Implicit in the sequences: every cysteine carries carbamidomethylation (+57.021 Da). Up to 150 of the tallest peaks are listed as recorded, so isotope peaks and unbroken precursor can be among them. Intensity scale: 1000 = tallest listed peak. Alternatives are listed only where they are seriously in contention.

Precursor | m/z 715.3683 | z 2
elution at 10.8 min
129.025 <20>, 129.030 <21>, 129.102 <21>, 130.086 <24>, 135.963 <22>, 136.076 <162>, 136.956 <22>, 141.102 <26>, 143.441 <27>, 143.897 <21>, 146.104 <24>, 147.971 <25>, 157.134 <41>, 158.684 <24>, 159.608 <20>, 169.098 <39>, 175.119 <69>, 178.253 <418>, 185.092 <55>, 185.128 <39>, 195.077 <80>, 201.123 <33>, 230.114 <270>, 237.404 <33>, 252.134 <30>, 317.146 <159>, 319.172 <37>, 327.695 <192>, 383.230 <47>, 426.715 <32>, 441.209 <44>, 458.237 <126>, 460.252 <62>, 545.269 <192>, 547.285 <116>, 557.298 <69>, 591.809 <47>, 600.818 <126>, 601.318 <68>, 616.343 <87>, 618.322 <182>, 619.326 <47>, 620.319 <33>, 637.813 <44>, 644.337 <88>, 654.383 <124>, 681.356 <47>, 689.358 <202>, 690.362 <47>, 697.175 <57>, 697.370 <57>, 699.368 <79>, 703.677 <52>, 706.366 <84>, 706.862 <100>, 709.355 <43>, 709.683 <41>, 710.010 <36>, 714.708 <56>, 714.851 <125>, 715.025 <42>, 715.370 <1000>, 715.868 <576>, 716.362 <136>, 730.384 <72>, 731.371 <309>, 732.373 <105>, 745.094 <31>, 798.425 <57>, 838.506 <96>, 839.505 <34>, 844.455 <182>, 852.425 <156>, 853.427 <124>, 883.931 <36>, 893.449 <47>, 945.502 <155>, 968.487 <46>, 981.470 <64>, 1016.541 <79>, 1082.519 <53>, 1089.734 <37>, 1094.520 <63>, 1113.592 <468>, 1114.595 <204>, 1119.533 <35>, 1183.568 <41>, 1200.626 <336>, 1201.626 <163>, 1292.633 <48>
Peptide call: TQSPATLSVSPGER
ID confidence: 0.99
Formula: C59H100N18O23
Precursor mass error: +0.8 ppm
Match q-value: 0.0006
Observed mass: 1428.722 Da
Fragment annotation:
141.10	PA-CO internal
169.10	PA internal
175.12	y1+
185.09	SP internal
201.12	LS internal
230.11	b2+
317.15	b3+
383.23	PATL internal
441.21	y4-NH3+
458.24	y4+
545.27	y5+
557.30	y11++
591.81	y12-H2O++
600.82	y12++
601.32	y12++ M+1
644.34	y6+
681.36	b7-H2O+
699.37	b7+
706.37	prec-H2O++
706.86	prec-NH3++
715.37	prec++
715.87	prec++ M+1
731.37	y7+
732.37	y7+ M+1
844.46	y8+
945.50	y9+
1016.54	y10+
1113.59	y11+
1114.60	y11+ M+1
1200.63	y12+
1201.63	y12+ M+1

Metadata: This sample is of Homo sapiens origin. Sample conditions: material: blood plasma IgG; clinical group: healthy control. Proteolytic enzyme: trypsin. Data were collected with HCD fragmentation on Orbitrap Fusion Lumos.